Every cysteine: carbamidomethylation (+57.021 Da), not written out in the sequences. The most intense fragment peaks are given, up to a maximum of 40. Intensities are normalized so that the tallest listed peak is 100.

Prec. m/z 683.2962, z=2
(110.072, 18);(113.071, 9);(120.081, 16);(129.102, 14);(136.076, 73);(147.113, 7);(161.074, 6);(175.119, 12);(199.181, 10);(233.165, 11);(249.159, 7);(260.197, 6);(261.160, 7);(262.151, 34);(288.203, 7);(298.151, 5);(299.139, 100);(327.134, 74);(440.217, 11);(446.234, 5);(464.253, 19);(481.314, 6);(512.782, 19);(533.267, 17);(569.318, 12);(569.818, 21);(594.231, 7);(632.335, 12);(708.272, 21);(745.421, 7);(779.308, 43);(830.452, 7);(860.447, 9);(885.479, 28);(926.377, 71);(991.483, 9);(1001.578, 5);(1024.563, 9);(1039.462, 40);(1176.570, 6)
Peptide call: YYIFANCGDSR (99%)
Molecular formula: C60H84N16O19S; Calculated mass: 1364.5819 Da; Backbone bonds with an ion: 7 of 10; Protein: PPM-type phosphatase domain-containing protein (NEMVEDRAFT_v1g213347, A7SJS2); Species: Nematostella vectensis; Precursor neutral mass: 1364.578 Da; Order not shown by the fragments: C7-D9
Assignments: y1+ 175.12; y2+ 262.15; y5+ 594.23; y6+ 708.27; y7+ 779.31; y8+ 926.38; y9+ 1039.46; b2+ 327.13; b3+ 440.22; a2+ 299.14; internal IF-CO 233.17; internal IF 261.16; imm. F 120.08; imm. Y 136.08

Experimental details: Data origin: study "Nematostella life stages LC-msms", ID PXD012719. The specimen is from Nematostella vectensis. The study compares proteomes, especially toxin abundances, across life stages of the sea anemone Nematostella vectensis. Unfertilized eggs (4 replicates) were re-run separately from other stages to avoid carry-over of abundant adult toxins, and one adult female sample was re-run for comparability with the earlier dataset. Proteins were subjected to digestion with trypsin. The fragmentation method was HCD, and the measurements were made on Q Exactive.